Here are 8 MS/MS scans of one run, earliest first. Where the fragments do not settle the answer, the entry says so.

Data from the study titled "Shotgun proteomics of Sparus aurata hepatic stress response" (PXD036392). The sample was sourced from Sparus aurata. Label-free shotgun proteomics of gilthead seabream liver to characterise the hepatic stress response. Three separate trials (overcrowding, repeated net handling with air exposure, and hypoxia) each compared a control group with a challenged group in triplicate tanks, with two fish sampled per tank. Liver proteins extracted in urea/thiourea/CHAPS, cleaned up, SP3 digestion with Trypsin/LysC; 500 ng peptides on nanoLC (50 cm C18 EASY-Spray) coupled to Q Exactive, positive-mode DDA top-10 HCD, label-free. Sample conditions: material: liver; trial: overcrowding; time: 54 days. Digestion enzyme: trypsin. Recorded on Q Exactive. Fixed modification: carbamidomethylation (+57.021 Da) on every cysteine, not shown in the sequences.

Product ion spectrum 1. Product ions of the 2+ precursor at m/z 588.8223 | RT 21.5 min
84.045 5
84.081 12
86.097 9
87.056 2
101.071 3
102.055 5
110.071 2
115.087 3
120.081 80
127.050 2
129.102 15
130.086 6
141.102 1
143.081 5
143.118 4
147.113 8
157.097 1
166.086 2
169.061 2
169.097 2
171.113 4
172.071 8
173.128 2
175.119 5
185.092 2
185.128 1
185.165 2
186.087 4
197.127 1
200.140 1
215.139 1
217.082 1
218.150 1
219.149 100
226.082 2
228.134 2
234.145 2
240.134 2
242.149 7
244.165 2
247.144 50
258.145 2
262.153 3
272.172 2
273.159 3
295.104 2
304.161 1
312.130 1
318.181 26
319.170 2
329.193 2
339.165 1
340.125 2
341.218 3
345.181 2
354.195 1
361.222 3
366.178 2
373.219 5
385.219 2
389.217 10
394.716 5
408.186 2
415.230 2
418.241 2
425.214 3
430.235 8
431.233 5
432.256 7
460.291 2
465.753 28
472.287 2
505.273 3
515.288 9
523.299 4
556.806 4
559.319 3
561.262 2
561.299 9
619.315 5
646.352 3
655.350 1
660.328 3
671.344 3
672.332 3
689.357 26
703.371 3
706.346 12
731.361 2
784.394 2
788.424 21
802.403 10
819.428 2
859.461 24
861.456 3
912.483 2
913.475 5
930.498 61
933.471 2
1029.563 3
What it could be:
1) FVAAVQEREK [99%]
Modifications: none; Elemental formula: C52H85N15O16; Error: +0.1 ppm; Source protein: Glutathione S-transferase kappa (gstk1, A0A671WAQ9)
Labelled peaks:
| m/z | ion |
|---|---|
| 84.045 | Imm-E-H2O |
| 84.081 | Imm-K-NH3 |
| 101.071 | Imm-Q |
| 102.055 | Imm-E |
| 115.087 | int(AA-CO) |
| 120.081 | Imm-F |
| 129.102 | y1-H2O |
| 130.086 | y1-NH3 |
| 143.081 | int(AA) |
| 143.118 | int(VA-CO) |
| 147.113 | y1 |
| 171.113 | int(VA) |
| 200.140 | int(VQ-CO) |
| 219.149 | a2 |
| 228.134 | int(VQ) |
| 242.149 | int(VAA) |
| 247.144 | b2 |
| 258.145 | y2-H2O |
| 318.181 | b3 |
| 341.218 | int(VAAV) |
| 345.181 | y5²⁺ |
| 361.222 | a4 |
| 389.217 | b4 |
| 394.716 | y6²⁺ |
| 415.230 | y3-NH3 |
| 430.235 | y7²⁺ |
| 432.256 | y3 |
| 465.753 | y8²⁺ |
| 515.288 | y9²⁺ |
| 561.299 | y4 |
| 671.344 | y5-H2O |
| 672.332 | y5-NH3 |
| 689.357 | y5 |
| 788.424 | y6 |
| 859.461 | y7 |
| 912.483 | y8-H2O |
| 913.475 | y8-NH3 |
| 930.498 | y8 |
| 1029.563 | y9 |

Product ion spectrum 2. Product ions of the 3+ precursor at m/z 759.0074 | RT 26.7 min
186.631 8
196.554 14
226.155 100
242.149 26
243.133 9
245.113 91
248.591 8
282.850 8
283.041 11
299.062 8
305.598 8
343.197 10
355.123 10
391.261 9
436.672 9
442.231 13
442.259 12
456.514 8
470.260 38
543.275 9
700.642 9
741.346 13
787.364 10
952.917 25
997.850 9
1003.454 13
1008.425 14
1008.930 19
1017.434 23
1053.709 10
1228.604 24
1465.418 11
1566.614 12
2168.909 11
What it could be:
1) AGIESDEESEPKSETSEPKPE [90%]
Modifications: none; Elemental formula: C93H147N23O43; Error: -0.9 ppm; Source protein: Myosin-9 (MYH9, A0A671YF00)
Labelled peaks:
| m/z | ion |
|---|---|
| 226.155 | int(PK) |
| 242.149 | b3 |
| 243.133 | int(IE) |
| 245.113 | y2 |
| 442.231 | int(SEPK) |
| 470.260 | y4 |
| 543.275 | int(PKSET) |
| 787.364 | y14²⁺ |
| 952.917 | y17²⁺ |
| 1003.454 | y9 |
| 1008.425 | y18-H2O²⁺ |
| 1008.930 | y18-NH3²⁺ |
| 1017.434 | y18²⁺ |
| 1228.604 | y11 |

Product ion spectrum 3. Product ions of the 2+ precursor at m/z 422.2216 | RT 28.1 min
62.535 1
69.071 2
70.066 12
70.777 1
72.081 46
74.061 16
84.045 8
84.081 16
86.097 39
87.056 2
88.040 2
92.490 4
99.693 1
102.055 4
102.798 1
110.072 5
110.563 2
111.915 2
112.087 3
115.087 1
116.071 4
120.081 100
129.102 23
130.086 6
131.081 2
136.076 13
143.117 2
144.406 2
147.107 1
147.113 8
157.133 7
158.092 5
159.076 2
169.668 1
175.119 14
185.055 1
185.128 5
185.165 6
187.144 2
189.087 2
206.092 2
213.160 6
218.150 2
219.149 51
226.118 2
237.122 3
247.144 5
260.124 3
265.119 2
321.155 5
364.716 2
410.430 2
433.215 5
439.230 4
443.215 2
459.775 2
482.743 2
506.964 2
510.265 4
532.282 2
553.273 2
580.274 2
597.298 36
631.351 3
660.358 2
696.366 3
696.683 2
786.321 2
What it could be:
1) FVSATYR [98%]
Modifications: none; Elemental formula: C39H58N10O11; Error: -0.0 ppm; Source protein: Arsenite methyltransferase (AS3MT, A0A671TWS0)
Labelled peaks:
| m/z | ion |
|---|---|
| 72.081 | Imm-V |
| 74.061 | Imm-T |
| 112.087 | Imm-R-NH3 |
| 120.081 | Imm-F |
| 131.081 | int(SA-CO) |
| 136.076 | Imm-Y |
| 158.092 | y1-NH3 |
| 159.076 | int(SA) |
| 175.119 | y1 |
| 219.149 | a2 |
| 237.122 | int(TY-CO) |
| 247.144 | b2 |
| 260.124 | int(SAT) |
| 265.119 | int(TY) |
| 321.155 | y2-NH3 |
| 439.230 | y3 |
| 510.265 | y4 |
| 580.274 | y5-NH3 |
| 597.298 | y5 |
| 696.366 | y6 |

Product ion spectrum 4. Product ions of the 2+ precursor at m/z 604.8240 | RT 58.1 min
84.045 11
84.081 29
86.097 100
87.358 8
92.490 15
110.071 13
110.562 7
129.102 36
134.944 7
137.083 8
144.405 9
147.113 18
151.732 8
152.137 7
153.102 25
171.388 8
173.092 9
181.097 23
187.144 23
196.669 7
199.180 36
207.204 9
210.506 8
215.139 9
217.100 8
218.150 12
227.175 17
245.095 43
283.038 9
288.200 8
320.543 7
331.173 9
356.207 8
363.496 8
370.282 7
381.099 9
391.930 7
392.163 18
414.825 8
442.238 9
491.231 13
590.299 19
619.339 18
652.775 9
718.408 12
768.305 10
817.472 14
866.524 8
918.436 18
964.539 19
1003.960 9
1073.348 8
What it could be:
1) PM(+15.99)FVVSTNVAK [90%]
Modifications: oxidation on M2; Elemental formula: C54H89N13O16S; Error: +5.3 ppm; Source protein: Macrophage migration inhibitory factor (MIF, A0A671UYP2)
Labelled peaks:
| m/z | ion |
|---|---|
| 84.081 | Imm-K-NH3 |
| 129.102 | y1-H2O |
| 147.113 | y1 |
| 181.097 | b2-CH4SO |
| 217.100 | a2 |
| 218.150 | y2 |
| 245.095 | b2 |
| 392.163 | b3 |
| 491.231 | b4 |
| 590.299 | b5 |
| 619.339 | y6 |
| 718.408 | y7 |
| 817.472 | y8 |
| 964.539 | y9 |

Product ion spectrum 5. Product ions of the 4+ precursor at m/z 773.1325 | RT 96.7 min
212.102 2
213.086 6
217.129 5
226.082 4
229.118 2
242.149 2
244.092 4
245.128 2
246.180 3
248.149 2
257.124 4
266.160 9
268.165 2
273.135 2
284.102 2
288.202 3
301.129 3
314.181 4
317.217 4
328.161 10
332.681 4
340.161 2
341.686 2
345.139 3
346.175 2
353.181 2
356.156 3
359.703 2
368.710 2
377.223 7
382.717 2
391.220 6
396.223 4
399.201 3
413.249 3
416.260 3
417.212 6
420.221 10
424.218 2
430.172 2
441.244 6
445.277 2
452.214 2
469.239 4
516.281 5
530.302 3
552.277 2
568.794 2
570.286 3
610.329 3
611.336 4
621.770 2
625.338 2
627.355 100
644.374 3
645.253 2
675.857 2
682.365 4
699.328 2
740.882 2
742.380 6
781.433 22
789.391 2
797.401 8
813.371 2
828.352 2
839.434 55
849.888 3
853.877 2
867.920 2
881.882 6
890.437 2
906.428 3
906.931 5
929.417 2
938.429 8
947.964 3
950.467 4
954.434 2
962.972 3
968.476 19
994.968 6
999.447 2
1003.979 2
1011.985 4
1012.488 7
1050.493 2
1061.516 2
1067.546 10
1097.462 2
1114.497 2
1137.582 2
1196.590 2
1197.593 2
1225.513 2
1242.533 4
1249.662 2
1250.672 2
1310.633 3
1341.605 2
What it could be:
1) HKPFTAVPSGNLTENWNEVEPDPNQLR [99%]
Modifications: none; Elemental formula: C136H205N39O44; Error: +0.2 ppm; Source protein: Homogentisate 1,2-dioxygenase (HGD, A0A671WHY1)
Labelled peaks:
| m/z | ion |
|---|---|
| 212.102 | int(PN) |
| 213.086 | int(PD) |
| 226.082 | int(EN-H2O) |
| 229.118 | int(EV) |
| 242.149 | int(QL) |
| 244.092 | int(EN) |
| 245.128 | int(PF) |
| 248.149 | b2-H2O |
| 266.160 | b2 |
| 268.165 | int(AVP) |
| 273.135 | int(NW-CO) |
| 288.202 | y2 |
| 301.129 | int(NW) |
| 314.181 | y5²⁺ |
| 332.681 | b6-H2O²⁺ |
| 340.161 | int(PNQ) |
| 341.686 | b6²⁺ |
| 345.139 | int(TEN) |
| 346.175 | int(PFT) |
| 356.156 | int(PSGN) |
| 391.220 | b7²⁺ |
| 416.260 | y3 |
| 417.212 | int(PFTA) |
| 420.221 | y7²⁺ |
| 430.172 | int(ENW) |
| 469.239 | int(PSGNL) |
| 516.281 | int(PFTAV) |
| 530.302 | y4 |
| 568.794 | b11²⁺ |
| 570.286 | int(PSGNLT) |
| 610.329 | y5-NH3 |
| 625.338 | b12²⁺ |
| 627.355 | y5 |
| 675.857 | b13²⁺ |
| 682.365 | b6 |
| 742.380 | y6 |
| 781.433 | b7 |
| 797.401 | b15²⁺ |
| 839.434 | y7 |
| 890.437 | b16²⁺ |
| 950.467 | y8-H2O |
| 968.476 | y8 |
| 1011.985 | b18²⁺ |
| 1012.488 | b18²⁺ M+1 |
| 1061.516 | b19²⁺ |
| 1067.546 | y9 |
| 1196.590 | y10 |
| 1197.593 | y10 M+1 |
| 1249.662 | b12 |
| 1250.672 | b12 M+1 |
| 1310.633 | y11 |

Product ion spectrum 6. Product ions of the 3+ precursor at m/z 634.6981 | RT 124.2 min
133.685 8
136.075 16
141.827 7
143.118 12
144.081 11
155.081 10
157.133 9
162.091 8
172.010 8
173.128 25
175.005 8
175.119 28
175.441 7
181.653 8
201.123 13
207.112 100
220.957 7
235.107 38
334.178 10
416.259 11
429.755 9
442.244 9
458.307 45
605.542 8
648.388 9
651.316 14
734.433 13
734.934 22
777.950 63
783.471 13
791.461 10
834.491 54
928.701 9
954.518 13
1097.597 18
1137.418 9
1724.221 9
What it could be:
1) SFISSISLRQPIDALVR [90%]
Modifications: none; Elemental formula: C85H144N24O25; Error: -0.5 ppm; Source protein: Vitellogenin domain-containing protein (apobb.1, A0A671W882)
Labelled peaks:
| m/z | ion |
|---|---|
| 173.128 | int(IS-CO) |
| 175.119 | y1 |
| 201.123 | int(IS) |
| 207.112 | a2 |
| 235.107 | b2 |
| 458.307 | y4 |
| 734.433 | y13²⁺ |
| 734.934 | y13²⁺ M+1 |
| 777.950 | y14²⁺ |
| 783.471 | y7 |
| 834.491 | y15²⁺ |

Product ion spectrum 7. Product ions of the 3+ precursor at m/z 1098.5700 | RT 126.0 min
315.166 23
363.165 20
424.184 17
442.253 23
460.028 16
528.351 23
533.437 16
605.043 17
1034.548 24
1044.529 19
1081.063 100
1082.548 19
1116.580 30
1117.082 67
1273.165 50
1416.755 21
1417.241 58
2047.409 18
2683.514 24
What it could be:
1) FSGAVSSLAELAPGTSFRPVLGDTSVSAQSVQK [60%]
2) other [40%]
Labelled peaks:
| m/z | ion |
|---|---|
| 315.166 | int(QSV) |
| 363.165 | b4 |
| 1034.548 | y10 |
| 1044.529 | b11-H2O |
| 1081.063 | y21²⁺ |
| 1116.580 | y22²⁺ |
| 1117.082 | y22²⁺ M+1 |
| 1273.165 | y25²⁺ |
| 1416.755 | y28²⁺ |
| 1417.241 | b29²⁺ |

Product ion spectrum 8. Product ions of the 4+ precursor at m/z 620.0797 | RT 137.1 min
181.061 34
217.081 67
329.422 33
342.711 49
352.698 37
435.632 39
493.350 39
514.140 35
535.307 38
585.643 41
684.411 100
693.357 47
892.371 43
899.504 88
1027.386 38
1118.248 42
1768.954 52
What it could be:
1) DEGWLAEHMLILGITNPQGVKR [60%]
2) other [40%]
Labelled peaks:
| m/z | ion |
|---|---|
| 217.081 | a2 |
| 342.711 | y6²⁺ |
| 535.307 | y10²⁺ |
| 684.411 | y6 |
| 899.504 | y8 |